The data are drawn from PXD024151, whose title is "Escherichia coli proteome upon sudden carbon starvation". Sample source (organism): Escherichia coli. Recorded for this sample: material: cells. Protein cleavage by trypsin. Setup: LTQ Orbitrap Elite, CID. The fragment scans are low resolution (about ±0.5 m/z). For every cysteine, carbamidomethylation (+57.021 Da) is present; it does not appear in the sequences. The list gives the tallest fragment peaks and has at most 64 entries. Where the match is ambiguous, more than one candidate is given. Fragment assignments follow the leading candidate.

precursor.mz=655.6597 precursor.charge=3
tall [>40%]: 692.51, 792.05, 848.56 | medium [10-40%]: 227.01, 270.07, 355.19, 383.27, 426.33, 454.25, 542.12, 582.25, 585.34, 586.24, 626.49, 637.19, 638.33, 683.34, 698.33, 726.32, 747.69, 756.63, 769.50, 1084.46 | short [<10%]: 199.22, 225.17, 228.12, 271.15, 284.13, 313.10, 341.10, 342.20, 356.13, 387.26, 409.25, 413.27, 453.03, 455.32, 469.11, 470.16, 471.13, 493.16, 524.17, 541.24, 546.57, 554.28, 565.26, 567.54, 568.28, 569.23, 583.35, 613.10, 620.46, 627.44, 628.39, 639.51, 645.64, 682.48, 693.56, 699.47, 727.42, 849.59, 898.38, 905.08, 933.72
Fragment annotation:
ion	m/z
y_3²⁺	227.01
y_4	568.28
y_5	683.34
y_7	898.38
y_8²⁺	493.16
y_11²⁺	692.51
y_12²⁺	756.63
y_13²⁺	792.05
y_14²⁺	848.56
y_15²⁺	905.08
y_16²⁺	933.72
b_3	270.07
b_4	383.27
b_5	454.25
b_6	582.25
b_6-NH3	565.26
a_4	355.19
a_5	426.33
b_5 iso1	455.32
b_6 iso1	583.35
Likeliest peptide: VGIIAQPDWSSKDDFMR, probability 99%
Mods: none
Elemental formula: C87H133N23O27S
Calculated monoisotopic mass: 1963.9462 Da
Error: +5.6 ppm